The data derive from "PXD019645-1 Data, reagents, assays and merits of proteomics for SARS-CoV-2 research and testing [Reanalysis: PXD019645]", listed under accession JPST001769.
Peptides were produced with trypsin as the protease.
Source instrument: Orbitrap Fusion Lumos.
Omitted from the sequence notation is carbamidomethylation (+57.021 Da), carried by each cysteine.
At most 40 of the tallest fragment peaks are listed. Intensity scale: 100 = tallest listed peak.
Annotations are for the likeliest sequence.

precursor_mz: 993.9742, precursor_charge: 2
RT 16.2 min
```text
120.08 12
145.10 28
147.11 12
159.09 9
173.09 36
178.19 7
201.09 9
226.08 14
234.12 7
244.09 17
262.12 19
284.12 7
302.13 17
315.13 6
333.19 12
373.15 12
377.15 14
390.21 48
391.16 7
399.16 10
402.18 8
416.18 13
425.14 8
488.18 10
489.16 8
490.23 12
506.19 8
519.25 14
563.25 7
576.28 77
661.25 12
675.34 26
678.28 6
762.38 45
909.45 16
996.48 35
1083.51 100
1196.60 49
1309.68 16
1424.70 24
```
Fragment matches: y(1) +K (147.11), y(2) +W (333.19), y(3) +G (390.21), y(4) +E (519.25), y(5) +G (576.28), y(6) +V (675.34), y(7) +S (762.38), y(8) +F (909.45), y(9) +S (996.48), y(10) +S (1083.51), y(11) +L (1196.60), y(12) +L (1309.68), y(13) +D (1424.70), b(2) +TA (173.09), b(3) +E (302.13), b(4) +N (416.18), b(5) +F (563.25), b(6) +D (678.28), y(9)-NH3^2 (490.23), b(3)-H2O (284.12), b(4)-NH3 (399.16), b(6)-NH3 (661.25), a(2) (145.10), internal AE (201.09), internal NF-CO (234.12), internal NF (262.12), internal AEN (315.13), internal EGW (373.15), internal NFD (377.15), internal ENF (391.16), internal ENFD (506.19), imm. F (120.08), imm. W (159.09)
Best candidate: TAENFDLLSSFSVGEGWK
Match confidence: almost certain, 99%
Modified residues: none; Molecular formula: C90H131N21O30; Precursor mass error: -1.6 ppm; Share of listed intensity explained: 91%; Bonds covered: 16 of 17; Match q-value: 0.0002; Observed mass: 1985.934 Da